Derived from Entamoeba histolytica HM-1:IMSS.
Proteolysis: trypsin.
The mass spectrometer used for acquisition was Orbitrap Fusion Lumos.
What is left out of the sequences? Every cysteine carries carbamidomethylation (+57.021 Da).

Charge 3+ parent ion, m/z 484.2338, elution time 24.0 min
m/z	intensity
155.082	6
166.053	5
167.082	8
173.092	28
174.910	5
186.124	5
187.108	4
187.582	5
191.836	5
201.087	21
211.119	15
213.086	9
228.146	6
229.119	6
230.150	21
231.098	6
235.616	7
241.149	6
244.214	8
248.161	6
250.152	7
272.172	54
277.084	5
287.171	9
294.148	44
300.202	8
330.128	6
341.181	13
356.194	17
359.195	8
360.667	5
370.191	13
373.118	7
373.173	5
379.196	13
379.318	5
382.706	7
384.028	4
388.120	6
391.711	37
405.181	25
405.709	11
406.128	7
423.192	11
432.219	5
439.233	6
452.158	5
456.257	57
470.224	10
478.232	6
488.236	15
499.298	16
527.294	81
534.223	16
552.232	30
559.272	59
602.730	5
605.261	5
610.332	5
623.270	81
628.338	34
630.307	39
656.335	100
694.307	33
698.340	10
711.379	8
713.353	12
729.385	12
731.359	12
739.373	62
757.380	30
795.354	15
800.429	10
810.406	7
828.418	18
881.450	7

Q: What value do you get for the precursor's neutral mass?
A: First m/z − 1.00728, then × 3: 1449.680 Da.

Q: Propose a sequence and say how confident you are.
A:
1. ARVEAETAAEEM[+15.9949]K, 99%

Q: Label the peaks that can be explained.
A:
155.082	internal-TA-H2O
173.092	internal-TA
201.087	internal-EA
211.119	b2-NH3
213.086	internal-ET-H2O
228.146	b2
229.119	internal-VE
230.150	y2-CH4SO
231.098	internal-ET
277.084	internal-EM[+15.9949]
294.148	y2
330.128	internal-EAE
359.195	y3-CH4SO
370.191	b7-H2O^2
373.173	internal-AETA
379.196	b7^2
388.120	internal-EEM[+15.9949]-H2O
405.181	y3-H2O
405.709	b8-H2O^2
406.128	internal-EEM[+15.9949]
423.192	y3
439.233	b4-NH3
456.257	b4
478.232	prec-H2O^3
488.236	y4-CH4SO
499.298	a5
527.294	b5
534.223	y4-H2O
552.232	y4
559.272	y5-CH4SO
605.261	y5-H2O
623.270	y5
628.338	a6
630.307	y6-CH4SO
656.335	b6
694.307	y6
729.385	a7
731.359	y7-CH4SO
739.373	b7-H2O
757.380	b7
795.354	y7
800.429	a8
810.406	b8-H2O
828.418	b8
881.450	b9-H2O

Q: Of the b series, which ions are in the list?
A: b2, b4, b5, b6, b7 and b8.

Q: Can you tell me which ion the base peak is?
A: Peak m/z 656.335 -> b6: the first 6 residues (ARVEAE), charge 1+.

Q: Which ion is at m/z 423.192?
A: Ion y3 is the peak at m/z 423.192: the last 3 residues (EMK), charge 1+.